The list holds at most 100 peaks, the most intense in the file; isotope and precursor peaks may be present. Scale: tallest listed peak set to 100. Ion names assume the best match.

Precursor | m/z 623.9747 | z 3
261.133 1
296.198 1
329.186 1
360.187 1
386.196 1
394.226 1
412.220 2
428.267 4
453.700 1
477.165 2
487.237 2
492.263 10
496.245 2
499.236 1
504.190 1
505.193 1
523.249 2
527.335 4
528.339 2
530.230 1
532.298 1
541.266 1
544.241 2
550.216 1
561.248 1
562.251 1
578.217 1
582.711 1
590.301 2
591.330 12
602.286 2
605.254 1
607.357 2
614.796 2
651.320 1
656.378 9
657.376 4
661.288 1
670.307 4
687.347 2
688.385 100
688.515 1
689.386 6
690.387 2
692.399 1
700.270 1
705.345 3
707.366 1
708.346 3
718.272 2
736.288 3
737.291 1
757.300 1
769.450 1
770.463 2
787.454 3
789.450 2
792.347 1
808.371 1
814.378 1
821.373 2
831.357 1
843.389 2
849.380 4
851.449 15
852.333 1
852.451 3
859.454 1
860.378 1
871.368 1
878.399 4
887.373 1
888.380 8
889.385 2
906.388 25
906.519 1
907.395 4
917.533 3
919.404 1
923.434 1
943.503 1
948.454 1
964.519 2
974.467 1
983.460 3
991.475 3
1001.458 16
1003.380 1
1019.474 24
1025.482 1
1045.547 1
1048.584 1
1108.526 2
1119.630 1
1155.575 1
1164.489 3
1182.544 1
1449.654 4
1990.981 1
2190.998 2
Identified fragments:
492.263: y4
591.330: y5 +V
688.385: y6 +P
851.449: y7 +Y
329.186: b4
906.388: b8
1019.474: b9 +I
1182.544: b10 +Y
428.267: y4-CH4SO
527.335: y5-CH4SO
787.454: y7-CH4SO
412.220: b5-H2O
541.266: b6-H2O
670.307: b7-H2O
888.380: b8-H2O
1001.458: b9-H2O
878.399: a8
991.475: a9
296.198: internal PVV
477.165: internal EEW(+31.99)
578.217: internal TEEW(+31.99)
528.339: y5-CH4SO 13C
689.386: y6 13C
690.387: y6 13C2
852.451: y7 13C
889.385: b8-H2O 13C
907.395: b8 13C
Shortlist:
* GLGTTEEW(+31.99)IYPVVM(+15.99)AR	tentative
Precursor neutral mass: 1868.902 Da

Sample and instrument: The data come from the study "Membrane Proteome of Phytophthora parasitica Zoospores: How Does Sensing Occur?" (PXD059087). The sample analysed here came from Phytophthora nicotianae. enzyme=trypsin. The instrument in this experiment was timsTOF Pro.